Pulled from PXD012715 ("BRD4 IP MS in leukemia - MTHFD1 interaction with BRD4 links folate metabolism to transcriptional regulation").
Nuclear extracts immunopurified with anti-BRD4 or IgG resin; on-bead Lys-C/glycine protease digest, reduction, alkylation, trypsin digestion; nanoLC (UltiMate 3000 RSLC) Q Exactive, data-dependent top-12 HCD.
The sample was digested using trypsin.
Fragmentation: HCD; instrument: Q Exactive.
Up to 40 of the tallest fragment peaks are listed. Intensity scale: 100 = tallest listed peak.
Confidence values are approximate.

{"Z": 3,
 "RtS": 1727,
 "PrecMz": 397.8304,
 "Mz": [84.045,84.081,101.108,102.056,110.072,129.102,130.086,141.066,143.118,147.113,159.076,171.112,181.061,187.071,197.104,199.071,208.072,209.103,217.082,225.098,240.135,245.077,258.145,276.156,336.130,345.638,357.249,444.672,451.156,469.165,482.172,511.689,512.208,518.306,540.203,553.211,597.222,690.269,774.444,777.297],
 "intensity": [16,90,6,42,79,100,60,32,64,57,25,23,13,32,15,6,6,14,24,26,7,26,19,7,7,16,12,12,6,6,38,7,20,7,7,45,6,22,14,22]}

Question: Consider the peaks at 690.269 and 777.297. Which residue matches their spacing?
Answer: The gap comes to 87.028. The residue that fits is serine (S), residue mass 87.032.

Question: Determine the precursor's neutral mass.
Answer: Taking the proton mass 1.00728 off the m/z and then multiplying by 3 gives 1190.469 Da.

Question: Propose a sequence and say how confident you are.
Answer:
1) VADESHAGC[Methylthio]EK (0.99)

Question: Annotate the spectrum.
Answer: 84.05 is imm(E-18), 84.08 is imm(K-17), 101.11 is imm(K), 102.06 is imm(E), 110.07 is imm(H), 129.10 is y1-18, 130.09 is y1-17, 143.12 is a2, 147.11 is y1, 159.08 is int(AD-28), 171.11 is b2, 187.07 is int(AD), 197.10 is int(SH-28), 199.07 is int(ES-18), 209.10 is int(HA), 217.08 is int(ES), 225.10 is int(SH), 245.08 is int(DE), 258.15 is a3, 276.16 is y2, 345.64 is y6^2, 444.67 is y8-18^2, 469.17 is int(DESH), 482.17 is y4, 553.21 is y5, 690.27 is y6, 777.30 is y7

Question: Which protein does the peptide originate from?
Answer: Albumin (ALB, P02769, Bos taurus), residues 78 to 88.

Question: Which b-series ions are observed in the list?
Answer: b2.